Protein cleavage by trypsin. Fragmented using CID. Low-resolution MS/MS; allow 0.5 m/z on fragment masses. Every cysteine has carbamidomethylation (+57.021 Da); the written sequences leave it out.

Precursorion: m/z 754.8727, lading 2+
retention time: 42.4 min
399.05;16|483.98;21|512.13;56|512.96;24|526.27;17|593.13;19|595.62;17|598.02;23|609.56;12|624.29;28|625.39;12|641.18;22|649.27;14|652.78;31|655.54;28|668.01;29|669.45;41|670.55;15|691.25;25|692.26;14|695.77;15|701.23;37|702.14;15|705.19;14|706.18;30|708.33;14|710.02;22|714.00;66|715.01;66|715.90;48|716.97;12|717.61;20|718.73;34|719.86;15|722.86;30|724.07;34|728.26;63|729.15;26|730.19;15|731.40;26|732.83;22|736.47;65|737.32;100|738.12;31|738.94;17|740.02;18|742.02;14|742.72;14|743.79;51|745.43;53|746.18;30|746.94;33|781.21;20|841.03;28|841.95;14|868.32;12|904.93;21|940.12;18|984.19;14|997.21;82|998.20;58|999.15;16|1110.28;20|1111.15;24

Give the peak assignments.
mz,ion
399.05,b4
483.98,a5
512.13,b5
512.96,b5 iso1
624.29,y11 2+
641.18,y5
652.78,y12 2+
668.01,b7
740.02,y6
745.43,p-H2O 2+
841.03,y7
841.95,y7 iso1
868.32,b9
940.12,y8
997.21,y9
998.20,y9 iso1
1110.28,y10

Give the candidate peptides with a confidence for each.
GFGHIGVTVDDTYK - very high

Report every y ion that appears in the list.
y5, y6, y7, y8, y9, y10, y11 and y12.

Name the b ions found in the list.
b4, b5, b7 and b9.

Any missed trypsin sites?
None.

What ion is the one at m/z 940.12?
m/z 940.12 is assigned as y8, that is, the last 8 residues (VTVDDTYK), charge 1+.